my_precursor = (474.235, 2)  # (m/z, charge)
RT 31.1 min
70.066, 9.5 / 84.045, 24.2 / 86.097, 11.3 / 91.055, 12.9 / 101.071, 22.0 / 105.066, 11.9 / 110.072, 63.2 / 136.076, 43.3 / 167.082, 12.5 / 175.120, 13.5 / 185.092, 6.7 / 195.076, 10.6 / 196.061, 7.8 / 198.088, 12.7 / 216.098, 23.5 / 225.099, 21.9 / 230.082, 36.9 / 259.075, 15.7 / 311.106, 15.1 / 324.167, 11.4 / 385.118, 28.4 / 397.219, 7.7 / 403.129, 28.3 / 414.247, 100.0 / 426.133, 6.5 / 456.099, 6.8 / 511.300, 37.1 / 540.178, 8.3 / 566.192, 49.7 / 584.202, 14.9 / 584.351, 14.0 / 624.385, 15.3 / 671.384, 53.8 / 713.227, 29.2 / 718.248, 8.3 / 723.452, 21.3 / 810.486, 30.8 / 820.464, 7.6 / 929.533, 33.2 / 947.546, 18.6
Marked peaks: P immonium = 70.066; E-H2O immonium = 84.045; L/I immonium = 86.097; y1 = 175.120; b2-H2O = 259.075; y4-NH3 = 397.219; b4-H2O = 403.129; y4 = 414.247; y6 = 584.351; y7 = 671.384
Possible identities:
1. EM(+15.99)SGLPAAR, 99%
PTMs: oxidation on M2; Molecular formula: C38H66N12O14S; Calculated monoisotopic mass: 946.4542 Da; Species: Homo sapiens

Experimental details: Sample from Homo sapiens. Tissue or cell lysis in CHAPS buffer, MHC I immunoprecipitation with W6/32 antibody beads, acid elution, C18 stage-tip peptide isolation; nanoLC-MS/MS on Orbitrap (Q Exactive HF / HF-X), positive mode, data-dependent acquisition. Recorded for this sample: extract: MHC class I immunoprecipitated peptides. The samples were not digested with a protease.